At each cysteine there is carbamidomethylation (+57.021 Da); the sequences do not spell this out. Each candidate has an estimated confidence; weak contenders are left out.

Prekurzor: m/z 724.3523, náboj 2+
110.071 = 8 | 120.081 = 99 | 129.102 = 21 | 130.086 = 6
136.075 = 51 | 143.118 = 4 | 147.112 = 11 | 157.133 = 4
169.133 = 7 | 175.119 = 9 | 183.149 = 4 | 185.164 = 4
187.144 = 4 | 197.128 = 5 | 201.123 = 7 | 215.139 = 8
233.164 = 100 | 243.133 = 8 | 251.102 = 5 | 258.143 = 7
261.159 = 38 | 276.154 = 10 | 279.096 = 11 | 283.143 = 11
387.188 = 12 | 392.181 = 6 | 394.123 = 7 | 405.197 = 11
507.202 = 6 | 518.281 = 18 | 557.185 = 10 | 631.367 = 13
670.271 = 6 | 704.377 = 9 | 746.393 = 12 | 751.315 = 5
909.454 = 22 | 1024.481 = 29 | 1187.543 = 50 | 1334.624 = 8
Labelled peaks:
ion	m/z
imm(F)	120.081
y1-H2O	129.102
y1-NH3	130.086
imm(Y)	136.075
y1	147.112
int. LE-CO	215.139
a2	233.164
int. LE	243.133
int. YD-CO	251.102
y2-H2O	258.143
b2	261.159
y2	276.154
int. YD	279.096
y3-H2O	387.188
int. YDI	392.181
int. DYD	394.123
y3	405.197
y4	518.281
int. YDYD	557.185
y5	631.367
y6	746.393
y7	909.454
y8	1024.481
y9	1187.543
y10	1334.624
Peptide call: LFYDYDILEEK - high, 99%
PTMs: none
Error: -1.3 ppm
Share of listed intensity explained: 86%
Protein: Eukaryotic translation initiation factor 5 (A0A7M7QHD9)
Location: 347-357
Protein's organism: Nasonia vitripennis
Measured neutral mass: 1446.690 Da
Residues whose order the peaks leave open: none

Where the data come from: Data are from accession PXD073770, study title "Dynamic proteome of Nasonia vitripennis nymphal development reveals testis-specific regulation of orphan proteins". Species: Nasonia vitripennis. Digestion: trypsin. The instrument in this experiment was Q Exactive HF.